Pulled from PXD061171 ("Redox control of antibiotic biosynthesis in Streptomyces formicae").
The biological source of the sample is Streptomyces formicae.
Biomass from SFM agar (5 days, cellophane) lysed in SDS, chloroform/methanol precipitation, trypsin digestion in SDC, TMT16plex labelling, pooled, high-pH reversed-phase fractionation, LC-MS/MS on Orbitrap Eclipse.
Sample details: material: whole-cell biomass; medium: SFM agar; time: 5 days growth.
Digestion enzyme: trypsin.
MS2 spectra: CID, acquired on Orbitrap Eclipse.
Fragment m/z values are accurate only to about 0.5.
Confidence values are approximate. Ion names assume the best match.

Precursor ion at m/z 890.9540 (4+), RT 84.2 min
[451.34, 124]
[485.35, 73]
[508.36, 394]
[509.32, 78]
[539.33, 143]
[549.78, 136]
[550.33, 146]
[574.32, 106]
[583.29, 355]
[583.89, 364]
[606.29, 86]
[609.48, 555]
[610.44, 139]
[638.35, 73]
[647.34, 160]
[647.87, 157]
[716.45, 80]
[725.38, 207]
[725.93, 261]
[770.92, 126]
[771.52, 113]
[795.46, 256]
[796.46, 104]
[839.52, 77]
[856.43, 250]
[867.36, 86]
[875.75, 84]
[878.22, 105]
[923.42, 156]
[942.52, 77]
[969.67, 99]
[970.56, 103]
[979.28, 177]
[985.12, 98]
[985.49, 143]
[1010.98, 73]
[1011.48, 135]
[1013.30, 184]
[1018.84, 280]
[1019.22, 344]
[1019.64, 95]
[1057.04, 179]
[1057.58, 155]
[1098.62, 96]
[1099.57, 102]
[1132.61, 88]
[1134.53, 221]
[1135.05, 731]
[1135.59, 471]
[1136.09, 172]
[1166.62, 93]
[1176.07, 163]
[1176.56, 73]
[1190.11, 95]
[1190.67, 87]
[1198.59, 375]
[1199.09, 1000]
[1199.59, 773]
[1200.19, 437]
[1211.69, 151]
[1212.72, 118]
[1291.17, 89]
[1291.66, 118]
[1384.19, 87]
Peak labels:
y1 451.34
b6++ 485.35
y2 508.36
y2 isotope 509.32
b2 539.33
y9++ 583.29
y3 609.48
y3 isotope 610.44
y10-H2O++ 638.35
y10++ 647.34
y11++ 725.38
y5 795.46
y5 isotope 796.46
y13++ 839.52
b5 856.43
b14++ 942.52
b6 969.67
y16++ 1011.48
b7 1098.62
b17++ 1135.05
y19++ 1176.07
b18++ 1199.09
b8 1211.69
b8 isotope 1212.72
Best candidate: (tmtpro)-SFPGYLELSNQDLDDLRQPSGEGETGK(tmtpro)
Confidence in the match: 99%
Runners-up: none
Modifications: a TMTpro tag on the N-terminus and a TMTpro tag on K27
Elemental formula: C142[13C]14H244N36[15N]4O54
Calculated monoisotopic mass: 3559.7928 Da
Error: -1.6 ppm
Matched intensity: 44%
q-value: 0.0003
From protein: Cysteine--tRNA ligase (cysS, A0A291QB06)
Protein positions: 155-181
Organism: Streptomyces formicae
Residues the ladder does not order: S1-F2, P3-Y5, S9-Q11, D12-D14, D15-L16, P19-E22, G23-E24